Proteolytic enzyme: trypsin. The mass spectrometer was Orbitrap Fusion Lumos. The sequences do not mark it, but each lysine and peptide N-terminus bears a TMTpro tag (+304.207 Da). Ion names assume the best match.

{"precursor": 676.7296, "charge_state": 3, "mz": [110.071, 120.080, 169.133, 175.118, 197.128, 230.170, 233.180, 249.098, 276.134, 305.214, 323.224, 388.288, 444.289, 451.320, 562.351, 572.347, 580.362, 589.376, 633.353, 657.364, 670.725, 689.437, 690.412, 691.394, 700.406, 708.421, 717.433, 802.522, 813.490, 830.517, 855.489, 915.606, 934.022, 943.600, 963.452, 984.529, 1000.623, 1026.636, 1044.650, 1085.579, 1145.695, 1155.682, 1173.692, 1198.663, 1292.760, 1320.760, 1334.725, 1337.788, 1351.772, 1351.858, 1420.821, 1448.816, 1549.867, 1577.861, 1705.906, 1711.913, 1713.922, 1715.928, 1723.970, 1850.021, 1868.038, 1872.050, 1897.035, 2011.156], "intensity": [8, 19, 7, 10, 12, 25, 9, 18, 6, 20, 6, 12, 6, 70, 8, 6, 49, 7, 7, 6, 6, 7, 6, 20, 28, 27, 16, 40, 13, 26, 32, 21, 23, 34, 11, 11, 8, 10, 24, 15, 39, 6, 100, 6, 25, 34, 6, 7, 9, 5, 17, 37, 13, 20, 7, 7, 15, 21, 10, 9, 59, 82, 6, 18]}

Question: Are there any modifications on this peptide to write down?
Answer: No, none.

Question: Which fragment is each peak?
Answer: 451.32 y1, 580.36 y2, 708.42 y3, 855.49 y4, 984.53 y5, 1085.58 y6, 1198.66 y7, 589.38 b2, 717.43 b3, 830.52 b4, 943.60 b5, 1044.65 b6, 1173.69 b7, 1320.76 b8, 1448.82 b9, 1577.86 b10, 562.35 y2-H2O, 690.41 y3-H2O, 691.39 y3-NH3, 1549.87 y10-H2O, 572.35 b2-NH3, 700.41 b3-NH3, 813.49 b4-NH3, 1026.64 b6-H2O, 1155.68 b7-H2O, 689.44 a3, 802.52 a4, 915.61 a5, 1145.70 a7, 1292.76 a8, 1420.82 a9, 670.73 precursor-H2O+++, 276.13 FQ internal, 120.08 F immonium, 305.21 tag ion

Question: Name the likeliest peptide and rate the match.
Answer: RQQILTEFQEK (0.99)